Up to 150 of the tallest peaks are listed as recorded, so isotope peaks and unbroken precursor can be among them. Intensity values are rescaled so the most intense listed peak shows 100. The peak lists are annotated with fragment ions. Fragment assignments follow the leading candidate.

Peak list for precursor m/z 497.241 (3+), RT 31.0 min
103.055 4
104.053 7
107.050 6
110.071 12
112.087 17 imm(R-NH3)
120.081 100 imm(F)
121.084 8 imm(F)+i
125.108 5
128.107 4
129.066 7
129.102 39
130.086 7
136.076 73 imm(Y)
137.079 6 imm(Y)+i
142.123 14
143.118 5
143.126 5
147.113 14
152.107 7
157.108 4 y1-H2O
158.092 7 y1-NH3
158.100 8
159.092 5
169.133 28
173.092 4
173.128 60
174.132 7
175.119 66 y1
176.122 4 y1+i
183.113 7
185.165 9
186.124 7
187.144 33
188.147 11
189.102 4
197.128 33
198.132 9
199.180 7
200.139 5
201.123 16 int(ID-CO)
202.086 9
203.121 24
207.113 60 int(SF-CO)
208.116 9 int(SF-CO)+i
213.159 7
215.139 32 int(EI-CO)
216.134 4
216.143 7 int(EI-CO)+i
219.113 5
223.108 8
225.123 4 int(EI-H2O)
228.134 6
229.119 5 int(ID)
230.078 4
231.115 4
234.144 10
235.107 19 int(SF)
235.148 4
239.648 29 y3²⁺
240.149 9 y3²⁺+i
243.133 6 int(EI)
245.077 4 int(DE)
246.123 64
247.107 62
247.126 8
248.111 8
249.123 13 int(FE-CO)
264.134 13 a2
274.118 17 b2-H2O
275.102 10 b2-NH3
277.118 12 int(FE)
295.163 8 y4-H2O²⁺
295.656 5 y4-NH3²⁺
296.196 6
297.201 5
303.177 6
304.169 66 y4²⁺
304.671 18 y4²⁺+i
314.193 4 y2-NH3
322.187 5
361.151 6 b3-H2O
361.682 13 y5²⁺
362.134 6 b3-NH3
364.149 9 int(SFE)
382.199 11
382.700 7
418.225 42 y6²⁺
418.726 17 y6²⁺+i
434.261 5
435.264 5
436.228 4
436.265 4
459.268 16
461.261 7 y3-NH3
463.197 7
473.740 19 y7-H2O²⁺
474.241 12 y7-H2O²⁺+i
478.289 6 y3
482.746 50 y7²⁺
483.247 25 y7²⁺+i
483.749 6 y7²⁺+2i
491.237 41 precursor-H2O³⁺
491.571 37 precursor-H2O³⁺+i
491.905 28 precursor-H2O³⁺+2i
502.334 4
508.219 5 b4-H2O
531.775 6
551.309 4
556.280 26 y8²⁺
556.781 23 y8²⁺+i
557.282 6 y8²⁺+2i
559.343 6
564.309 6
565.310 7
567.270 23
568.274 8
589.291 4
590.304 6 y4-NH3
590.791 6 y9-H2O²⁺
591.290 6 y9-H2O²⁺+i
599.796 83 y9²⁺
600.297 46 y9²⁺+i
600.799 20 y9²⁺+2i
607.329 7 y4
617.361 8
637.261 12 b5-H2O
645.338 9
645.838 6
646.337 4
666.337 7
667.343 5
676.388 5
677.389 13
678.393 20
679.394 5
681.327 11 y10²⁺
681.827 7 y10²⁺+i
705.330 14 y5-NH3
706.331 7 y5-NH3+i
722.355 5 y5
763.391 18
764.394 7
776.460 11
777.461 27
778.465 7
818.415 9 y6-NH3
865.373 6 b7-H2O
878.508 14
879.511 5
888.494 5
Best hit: QYSFEIDEFRR
Conf.: 99%
Lower-ranked matches: none
Molecular formula: C67H96N18O21 | Monoisotopic mass: 1488.6997 Da | Intensity explained: 58% | Cleavages seen: 9 of 10 | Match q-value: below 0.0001 | Protein match: 3-isopropylmalate dehydratase small subunit (leuD, B6ELJ7) | Residues: 158-168 | Organism: Aliivibrio salmonicida | Precursor neutral mass: 1488.701 Da | Order not shown by the fragments: F9-R10

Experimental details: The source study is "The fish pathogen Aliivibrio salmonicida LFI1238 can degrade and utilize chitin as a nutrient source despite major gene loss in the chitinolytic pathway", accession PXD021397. Source organism: Aliivibrio salmonicida LFI1238. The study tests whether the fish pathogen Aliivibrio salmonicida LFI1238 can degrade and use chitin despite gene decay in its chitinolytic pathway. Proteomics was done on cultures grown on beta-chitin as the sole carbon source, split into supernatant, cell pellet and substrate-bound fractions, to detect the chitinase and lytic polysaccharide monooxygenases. Conditions of this sample: strain: LFI1238; medium: minimal medium with 1% beta-chitin as sole carbon source; time: mid-exponential phase. Enzyme: trypsin. The instrument was Q Exactive, and the fragmentation method was HCD.